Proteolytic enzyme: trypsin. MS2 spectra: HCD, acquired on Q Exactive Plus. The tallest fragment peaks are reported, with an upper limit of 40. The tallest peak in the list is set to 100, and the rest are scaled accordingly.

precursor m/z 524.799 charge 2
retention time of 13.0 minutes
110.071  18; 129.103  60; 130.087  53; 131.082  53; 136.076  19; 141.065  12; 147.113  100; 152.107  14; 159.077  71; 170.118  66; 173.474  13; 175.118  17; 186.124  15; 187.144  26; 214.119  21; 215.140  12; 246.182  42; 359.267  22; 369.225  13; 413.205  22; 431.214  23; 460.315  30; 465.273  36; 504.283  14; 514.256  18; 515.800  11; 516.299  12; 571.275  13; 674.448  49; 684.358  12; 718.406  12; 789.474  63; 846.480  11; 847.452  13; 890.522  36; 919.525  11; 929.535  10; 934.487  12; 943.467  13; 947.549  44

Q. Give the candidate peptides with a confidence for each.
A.
1) TGTDK[+86.0368]TLVK 0.90

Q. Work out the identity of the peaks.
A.
y1-H2O	129.10
y1-NH3	130.09
a2	131.08
b2-H2O	141.07
y1	147.11
b2	159.08
int. TL-CO	187.14
int. TL	215.14
y2	246.18
y3	359.27
int. TDK[+86.0368]-H2O	413.21
int. TDK[+86.0368]	431.21
y4	460.32
y8-H2O++	465.27
parent-H2O++	515.80
parent-H2O++ M+1	516.30
b5-H2O	571.28
y5	674.45
y6	789.47
y7	890.52
y8-H2O	929.54
y8	947.55

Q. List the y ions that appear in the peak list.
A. y1, y2, y3, y4, y5, y6, y7 and y8.

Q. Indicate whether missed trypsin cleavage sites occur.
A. None present.